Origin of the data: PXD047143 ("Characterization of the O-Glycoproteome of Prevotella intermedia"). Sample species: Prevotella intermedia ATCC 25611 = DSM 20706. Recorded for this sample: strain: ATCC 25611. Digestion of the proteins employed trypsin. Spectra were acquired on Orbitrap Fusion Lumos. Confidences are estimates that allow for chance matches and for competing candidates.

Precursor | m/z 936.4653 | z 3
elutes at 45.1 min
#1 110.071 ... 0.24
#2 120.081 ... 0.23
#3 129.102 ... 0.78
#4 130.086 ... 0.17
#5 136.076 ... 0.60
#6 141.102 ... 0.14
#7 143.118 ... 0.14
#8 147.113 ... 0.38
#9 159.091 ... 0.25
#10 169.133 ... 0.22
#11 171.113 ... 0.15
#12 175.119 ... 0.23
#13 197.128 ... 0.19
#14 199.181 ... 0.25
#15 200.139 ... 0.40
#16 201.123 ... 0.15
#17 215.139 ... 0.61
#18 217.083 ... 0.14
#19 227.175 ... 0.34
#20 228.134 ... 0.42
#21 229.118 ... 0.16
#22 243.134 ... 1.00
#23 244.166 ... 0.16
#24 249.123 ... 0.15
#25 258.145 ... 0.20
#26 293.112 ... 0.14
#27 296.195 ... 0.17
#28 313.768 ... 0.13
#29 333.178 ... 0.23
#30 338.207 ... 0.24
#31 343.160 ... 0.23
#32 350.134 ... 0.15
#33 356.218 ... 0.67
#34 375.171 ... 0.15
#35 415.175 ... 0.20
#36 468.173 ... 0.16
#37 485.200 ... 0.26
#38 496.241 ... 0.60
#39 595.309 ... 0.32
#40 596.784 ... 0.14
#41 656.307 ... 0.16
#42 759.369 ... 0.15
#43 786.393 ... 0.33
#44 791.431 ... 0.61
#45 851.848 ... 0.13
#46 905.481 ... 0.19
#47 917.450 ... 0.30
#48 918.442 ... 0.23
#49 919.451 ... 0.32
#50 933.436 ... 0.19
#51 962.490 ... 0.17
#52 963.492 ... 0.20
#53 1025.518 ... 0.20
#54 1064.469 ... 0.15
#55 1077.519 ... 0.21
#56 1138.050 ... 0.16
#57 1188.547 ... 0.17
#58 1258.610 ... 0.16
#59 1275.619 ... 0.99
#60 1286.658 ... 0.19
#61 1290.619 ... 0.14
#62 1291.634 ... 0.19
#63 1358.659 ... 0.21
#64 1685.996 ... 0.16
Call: ELLLMSGVDKAEVM(ox)PTDGNPVVYGEK
Est. probability: 0.65
Competing matches: ELLLM(ox)SGVDKAEVMPTDGNPVVYGEK - 0.25
These differ only in where the modification sits.
Peak annotations (top candidate):
129.102	y1-18
130.086	y1-17
136.076	Imm-Y
147.113	y1
169.133	int(PV-28)
197.128	int(PV)
199.181	int(LL-28)
200.139	int(KA)
201.123	int(EV-28)
215.139	a2
217.083	int(TD)
227.175	int(LL)
229.118	int(EV)
243.134	b2
258.145	y2-18
296.195	int(PVV)
333.178	y3
338.207	b3-18
350.134	int(YGE)
356.218	b3
375.171	int(MSGV)
485.200	int(PTDGN)
496.241	y4
595.309	y5
791.431	y7
905.481	y8
962.490	y9
963.492	y9 M+1
1077.519	y10
1275.619	y12
1286.658	b12
1358.659	y13-64